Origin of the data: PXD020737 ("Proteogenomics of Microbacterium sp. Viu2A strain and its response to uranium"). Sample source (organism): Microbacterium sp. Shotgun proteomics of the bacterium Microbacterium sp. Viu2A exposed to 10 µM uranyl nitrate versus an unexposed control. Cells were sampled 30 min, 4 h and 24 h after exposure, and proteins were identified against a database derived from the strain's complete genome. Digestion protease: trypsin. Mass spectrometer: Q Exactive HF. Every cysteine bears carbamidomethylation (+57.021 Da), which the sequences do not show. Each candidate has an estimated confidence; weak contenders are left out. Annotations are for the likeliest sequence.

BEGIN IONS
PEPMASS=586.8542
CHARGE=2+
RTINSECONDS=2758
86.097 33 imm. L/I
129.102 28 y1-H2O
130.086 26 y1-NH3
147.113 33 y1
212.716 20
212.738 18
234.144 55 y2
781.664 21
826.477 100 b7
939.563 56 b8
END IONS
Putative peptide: RQLIVSELSK, 90%
Molecular formula: C51H93N15O16
Calculated monoisotopic mass: 1171.6925 Da
Error: +1.2 ppm
Backbone bonds with an ion: 3 of 9
Residues whose order the peaks leave open: R1-E7